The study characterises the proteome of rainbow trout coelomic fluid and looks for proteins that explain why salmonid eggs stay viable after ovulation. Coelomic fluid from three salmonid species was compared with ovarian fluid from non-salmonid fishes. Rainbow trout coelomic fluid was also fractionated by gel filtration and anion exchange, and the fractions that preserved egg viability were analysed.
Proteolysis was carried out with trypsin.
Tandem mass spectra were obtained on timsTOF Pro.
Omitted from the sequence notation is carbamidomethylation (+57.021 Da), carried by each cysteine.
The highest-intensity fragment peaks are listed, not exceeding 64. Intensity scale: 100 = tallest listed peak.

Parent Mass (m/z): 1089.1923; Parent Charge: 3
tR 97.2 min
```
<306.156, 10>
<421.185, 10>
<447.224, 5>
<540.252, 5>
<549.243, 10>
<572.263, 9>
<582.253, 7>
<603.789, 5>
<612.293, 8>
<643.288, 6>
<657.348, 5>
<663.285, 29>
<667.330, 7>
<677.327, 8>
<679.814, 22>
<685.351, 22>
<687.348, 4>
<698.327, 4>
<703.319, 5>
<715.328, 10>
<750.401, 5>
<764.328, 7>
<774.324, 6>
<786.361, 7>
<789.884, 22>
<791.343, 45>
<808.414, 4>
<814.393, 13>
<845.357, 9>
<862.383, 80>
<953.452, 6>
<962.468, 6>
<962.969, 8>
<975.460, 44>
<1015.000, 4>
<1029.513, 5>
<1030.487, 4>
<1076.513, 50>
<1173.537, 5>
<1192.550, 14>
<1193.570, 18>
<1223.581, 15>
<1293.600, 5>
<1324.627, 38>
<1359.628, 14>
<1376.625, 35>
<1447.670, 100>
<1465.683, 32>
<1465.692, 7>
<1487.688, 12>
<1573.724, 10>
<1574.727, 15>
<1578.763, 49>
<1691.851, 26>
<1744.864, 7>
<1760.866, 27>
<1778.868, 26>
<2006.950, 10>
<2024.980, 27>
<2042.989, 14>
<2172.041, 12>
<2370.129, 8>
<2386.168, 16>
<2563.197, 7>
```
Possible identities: {"AAVSDQLENTYTTALLSYTFTLAQNQDMR": 0.99}
PTMs: none
Molecular formula: C141H221N37O50S
Calculated monoisotopic mass: 3264.5609 Da
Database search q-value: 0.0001
Precursor neutral mass: 3264.555 Da
Explained peaks:
- 1447.670: b14-H2O+
- 862.383: y7+
- 1076.513: y9+
- 1578.763: b15+
- 791.343: y6+
- 975.460: y8+
- 1324.627: y11+
- 1376.625: b13-H2O+
- 1465.683: b14+
- 663.285: y5+
- 1760.866: b17-H2O+
- 2024.980: b19-H2O+
- 1691.851: b16+
- 1778.868: b17+
- 685.351: b7+
- 2386.168: b22-H2O+
- 1223.581: y10+
- 1574.727: y13+
- 2042.989: b19+
- 1192.550: b11+
- 814.393: b8+
- 2172.041: b20-H2O+
- 1487.688: y12+
- 421.185: y3+
- 549.243: y4+
- 306.156: y2+
- 572.263: b6+
- 845.357: y7-NH3+
- 612.293: y10++
- 667.330: b7-H2O+
- 2563.197: y22-H2O+
- 774.324: y6-NH3+
- 1293.600: b12+
- 603.789: y10-NH3++